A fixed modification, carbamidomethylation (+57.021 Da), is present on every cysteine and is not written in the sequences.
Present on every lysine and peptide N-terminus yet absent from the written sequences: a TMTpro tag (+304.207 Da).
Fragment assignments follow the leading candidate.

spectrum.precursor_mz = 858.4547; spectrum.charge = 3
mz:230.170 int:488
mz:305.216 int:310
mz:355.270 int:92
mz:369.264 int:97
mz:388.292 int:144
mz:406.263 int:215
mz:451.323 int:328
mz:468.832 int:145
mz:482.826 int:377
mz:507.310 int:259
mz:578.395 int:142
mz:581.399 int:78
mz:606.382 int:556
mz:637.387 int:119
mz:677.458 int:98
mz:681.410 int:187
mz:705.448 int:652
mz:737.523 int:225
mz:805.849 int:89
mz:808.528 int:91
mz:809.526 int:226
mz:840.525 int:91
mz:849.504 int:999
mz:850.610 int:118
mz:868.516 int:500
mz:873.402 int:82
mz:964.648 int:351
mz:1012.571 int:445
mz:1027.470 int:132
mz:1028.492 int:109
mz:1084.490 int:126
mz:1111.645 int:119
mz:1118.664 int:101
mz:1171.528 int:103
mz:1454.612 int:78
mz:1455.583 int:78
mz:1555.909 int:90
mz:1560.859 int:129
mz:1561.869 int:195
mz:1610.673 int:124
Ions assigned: y1 +K = 451.323, b1 +K = 737.523, b1^2+ = 369.264, b2 +I = 850.610, b3 +N = 964.648, b3^2+ = 482.826, b7-18^2+ = 681.410, tag ion = 305.216
Best hit: KINNVMAMCEYCK [likely, 75%]
Measured neutral mass: 2572.342 Da

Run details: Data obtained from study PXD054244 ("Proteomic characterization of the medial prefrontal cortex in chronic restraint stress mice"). The specimen is from Mus musculus. Sample conditions: material: medial prefrontal cortex. The protease used was trypsin. Mass spectrometer: Orbitrap Fusion Lumos.